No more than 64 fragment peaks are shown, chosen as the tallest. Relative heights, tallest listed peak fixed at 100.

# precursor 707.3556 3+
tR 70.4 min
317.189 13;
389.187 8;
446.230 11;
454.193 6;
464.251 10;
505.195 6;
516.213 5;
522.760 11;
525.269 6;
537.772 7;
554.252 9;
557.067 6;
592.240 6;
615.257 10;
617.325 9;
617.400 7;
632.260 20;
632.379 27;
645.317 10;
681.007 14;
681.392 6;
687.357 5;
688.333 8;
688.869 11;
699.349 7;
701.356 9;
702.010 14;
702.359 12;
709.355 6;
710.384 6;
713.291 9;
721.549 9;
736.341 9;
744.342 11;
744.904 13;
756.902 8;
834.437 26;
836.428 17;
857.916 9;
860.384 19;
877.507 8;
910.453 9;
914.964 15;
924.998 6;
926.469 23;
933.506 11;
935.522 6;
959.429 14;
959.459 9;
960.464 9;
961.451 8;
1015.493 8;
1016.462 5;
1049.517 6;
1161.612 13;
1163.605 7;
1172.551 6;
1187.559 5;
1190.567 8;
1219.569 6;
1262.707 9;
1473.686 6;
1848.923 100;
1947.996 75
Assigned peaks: 632.379 = y5 | 834.437 = y7 | 933.506 = y8 | 1161.612 = y10 | 744.904 = y13++ | 1848.923 = y17 | 1947.996 = y18 | 632.260 = b7 | 860.384 = b9 | 959.459 = b10 | 1187.559 = b12 | 701.356 = p-H2O+++ | 960.464 = b10 isotope
Plausible peptides:
#1 GDVYS[Dehydrated]GAIDVIDVSDPYKPK	20%
#2 GD[Dehydrated]VYSGAIDVIDVSDPYKPK	15%
Positional isomers that this scan does not fully resolve.

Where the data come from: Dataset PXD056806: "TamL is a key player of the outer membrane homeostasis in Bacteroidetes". The sample was obtained from Flavobacterium johnsoniae. Recorded for this sample: medium: CYE medium. Proteolysis: trypsin. Instrument | timsTOF Pro.